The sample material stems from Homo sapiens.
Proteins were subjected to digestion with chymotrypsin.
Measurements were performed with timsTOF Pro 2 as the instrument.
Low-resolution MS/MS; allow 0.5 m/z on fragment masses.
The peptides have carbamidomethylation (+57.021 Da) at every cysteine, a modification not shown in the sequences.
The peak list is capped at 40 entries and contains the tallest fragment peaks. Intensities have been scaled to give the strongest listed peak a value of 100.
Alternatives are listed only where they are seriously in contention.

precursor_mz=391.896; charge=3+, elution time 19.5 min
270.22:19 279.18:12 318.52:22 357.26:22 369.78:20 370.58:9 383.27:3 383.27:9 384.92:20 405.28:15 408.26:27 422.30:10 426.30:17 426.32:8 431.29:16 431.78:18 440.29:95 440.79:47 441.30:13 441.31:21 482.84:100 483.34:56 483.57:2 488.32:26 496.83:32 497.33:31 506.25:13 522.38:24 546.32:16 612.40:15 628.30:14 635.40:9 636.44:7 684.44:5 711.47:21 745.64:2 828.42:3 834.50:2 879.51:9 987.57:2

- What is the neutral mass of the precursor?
  1172.666 Da, i.e. (m/z − 1.00728) × 3.

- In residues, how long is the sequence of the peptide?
  9 amino acid residues.

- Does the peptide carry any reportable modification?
  Nope.

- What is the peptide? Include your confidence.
  1. IRRLPENLY | 99%

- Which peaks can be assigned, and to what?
  635.40: y5, 426.30: b3 +IRR, 383.27: b6^2+ +LPE, 879.51: b7 +N, 440.29: b7^2+, 496.83: b8^2+ +L, 408.26: b3-H2O, 431.29: b7-H2O^2+, 270.22: b2 or b4^2+

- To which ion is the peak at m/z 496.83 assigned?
  That's b8^2+ at m/z 496.83, in other words the first 8 residues (IRRLPENL), charge 2+.